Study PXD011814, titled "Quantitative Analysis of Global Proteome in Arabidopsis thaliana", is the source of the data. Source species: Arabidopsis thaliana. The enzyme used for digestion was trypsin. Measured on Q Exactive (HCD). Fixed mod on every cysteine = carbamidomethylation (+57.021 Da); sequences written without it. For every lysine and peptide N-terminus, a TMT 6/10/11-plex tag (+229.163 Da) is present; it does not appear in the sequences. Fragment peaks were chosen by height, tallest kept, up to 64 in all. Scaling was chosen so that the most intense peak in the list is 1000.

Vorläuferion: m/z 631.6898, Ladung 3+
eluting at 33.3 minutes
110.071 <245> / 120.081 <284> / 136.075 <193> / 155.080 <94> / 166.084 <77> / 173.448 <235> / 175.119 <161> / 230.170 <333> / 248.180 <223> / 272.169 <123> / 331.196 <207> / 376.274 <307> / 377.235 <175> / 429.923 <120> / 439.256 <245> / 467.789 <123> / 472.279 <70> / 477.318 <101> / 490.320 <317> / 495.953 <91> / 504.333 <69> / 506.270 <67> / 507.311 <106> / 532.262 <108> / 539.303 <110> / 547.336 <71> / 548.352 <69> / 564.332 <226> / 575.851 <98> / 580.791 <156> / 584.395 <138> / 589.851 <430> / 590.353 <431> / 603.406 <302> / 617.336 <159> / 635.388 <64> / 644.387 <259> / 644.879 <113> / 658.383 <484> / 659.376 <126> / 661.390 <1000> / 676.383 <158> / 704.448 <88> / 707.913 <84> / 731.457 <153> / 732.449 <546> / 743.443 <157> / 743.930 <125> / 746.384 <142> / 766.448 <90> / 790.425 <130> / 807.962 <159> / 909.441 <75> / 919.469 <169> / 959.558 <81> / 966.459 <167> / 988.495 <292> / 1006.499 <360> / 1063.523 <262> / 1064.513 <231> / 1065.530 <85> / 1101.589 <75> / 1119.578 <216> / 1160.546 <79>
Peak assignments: imm(F) = 120.081, whole tag = 230.170, y(4)²⁺ = 331.196, y(1) = 376.274, b(1) = 377.235, y(2) = 507.311, b(3) = 547.336, y(3) = 564.332, b(4)-H2O = 658.383, y(4) = 661.390, b(4) = 676.383, b(6) = 790.425, b(7) = 919.469, b(8)-H2O = 988.495, b(8) = 1006.499, b(9)-H2O = 1101.589, b(9) = 1119.578
Suggested sequence: FGLEGGESLIPGMK (confidence 98%)
PTMs: only the fixed ones | Elemental formula: C80[13C]8H143N17[15N]2O24S | Error: -0.4 ppm | Cleavages seen: 11 of 13 | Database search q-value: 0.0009 | Precursor neutral mass: 1892.048 Da
Likely interfering peptide: FILEPPGYEMTPIR [z=3] - y(1) = 175.119, b(2) = 490.320, b(3) = 603.406, y(5) = 617.336, y(6) = 746.384, y(7) = 909.441, y(8) = 966.459, y(9) = 1063.523